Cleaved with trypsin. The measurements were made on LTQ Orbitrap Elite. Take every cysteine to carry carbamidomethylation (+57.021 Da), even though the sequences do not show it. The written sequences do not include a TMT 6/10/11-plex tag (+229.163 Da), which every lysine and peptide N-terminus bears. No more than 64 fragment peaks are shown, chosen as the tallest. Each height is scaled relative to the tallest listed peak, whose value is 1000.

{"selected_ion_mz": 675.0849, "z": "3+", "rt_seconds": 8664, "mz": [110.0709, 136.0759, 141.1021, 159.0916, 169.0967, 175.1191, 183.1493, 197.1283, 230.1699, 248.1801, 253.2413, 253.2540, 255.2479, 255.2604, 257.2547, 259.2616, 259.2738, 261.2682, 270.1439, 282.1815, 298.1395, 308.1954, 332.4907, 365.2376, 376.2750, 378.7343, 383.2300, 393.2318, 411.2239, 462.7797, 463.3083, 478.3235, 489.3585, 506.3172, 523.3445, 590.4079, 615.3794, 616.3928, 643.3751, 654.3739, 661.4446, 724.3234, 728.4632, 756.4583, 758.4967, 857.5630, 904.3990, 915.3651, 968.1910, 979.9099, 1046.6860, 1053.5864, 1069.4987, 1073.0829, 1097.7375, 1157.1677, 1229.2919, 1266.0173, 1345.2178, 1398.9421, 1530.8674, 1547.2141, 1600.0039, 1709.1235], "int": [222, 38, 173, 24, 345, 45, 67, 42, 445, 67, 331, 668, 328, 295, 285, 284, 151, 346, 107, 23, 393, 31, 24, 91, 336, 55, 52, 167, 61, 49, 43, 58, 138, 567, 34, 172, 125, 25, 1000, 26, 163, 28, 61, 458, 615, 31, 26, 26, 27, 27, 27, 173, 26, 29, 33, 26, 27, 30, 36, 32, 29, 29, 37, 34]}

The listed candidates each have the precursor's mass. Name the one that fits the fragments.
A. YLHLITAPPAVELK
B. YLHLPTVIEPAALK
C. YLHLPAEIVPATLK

YLHLPAEIVPATLK, choice C.

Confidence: 99%
Fragment annotation: H immonium 110.07; Y immonium 136.08; int(PA-CO) 141.10; int(PA) 169.10; int(VP) 197.13; cleaved tag 230.17; int(PAT) 270.14; int(LPA) 282.18; int(PAE) 298.14; a1 365.24; y1 376.28; b4++ 378.73; int(PATL) 383.23; b1 393.23; int(LPAE) 411.22; b6++ 462.78; a2 478.32; y2 489.36; b2 506.32; y3 590.41; a3 615.38; b3 643.38; y4 661.44; a4 728.46; b4 756.46; y5 758.50; y6 857.56; b7 1053.59